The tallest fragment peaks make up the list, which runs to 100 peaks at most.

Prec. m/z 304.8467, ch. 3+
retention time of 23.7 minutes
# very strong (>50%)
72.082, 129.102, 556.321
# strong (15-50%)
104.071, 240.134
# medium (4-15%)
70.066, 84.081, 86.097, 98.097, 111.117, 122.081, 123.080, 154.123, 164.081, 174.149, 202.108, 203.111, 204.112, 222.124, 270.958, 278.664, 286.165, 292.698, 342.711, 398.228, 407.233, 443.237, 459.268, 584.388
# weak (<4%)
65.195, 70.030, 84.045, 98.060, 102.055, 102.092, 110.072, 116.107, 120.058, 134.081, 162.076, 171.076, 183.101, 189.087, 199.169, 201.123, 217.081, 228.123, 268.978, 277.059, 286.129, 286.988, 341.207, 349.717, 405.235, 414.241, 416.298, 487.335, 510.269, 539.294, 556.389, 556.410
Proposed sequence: VEKPGNRL (confidence 0.99)
PTMs: none | Molecular formula: C39H69N13O12 | Calculated mass: 911.5189 Da | Mass error: -0.6 ppm | Intensity explained: 48% | Backbone bonds with an ion: 4 of 7 | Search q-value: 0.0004 | Source protein: Mitochondrial import inner membrane translocase subunit Tim8 B (TIMM8B, Q9Y5J9) | Protein positions: 41-48 | Species: Homo sapiens | Measured neutral mass: 911.518 Da
Peak labels: immonium P = 70.07, immonium V = 72.08, immonium E-H2O = 84.05, immonium K-NH3 = 84.08, immonium L/I = 86.10, immonium E = 102.06, a2 = 201.12, y5²⁺ = 278.66, y6²⁺ = 342.71, y7-H2O²⁺ = 398.23, y7²⁺ = 407.23, y4 = 459.27, y5-NH3 = 539.29, y5 = 556.32

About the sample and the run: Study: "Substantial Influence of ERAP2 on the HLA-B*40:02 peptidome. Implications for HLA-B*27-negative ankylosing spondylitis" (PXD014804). This sample is of Homo sapiens origin. Protease treatment was omitted before the peptides were measured. The spectra come from Q Exactive, and fragmentation was by HCD.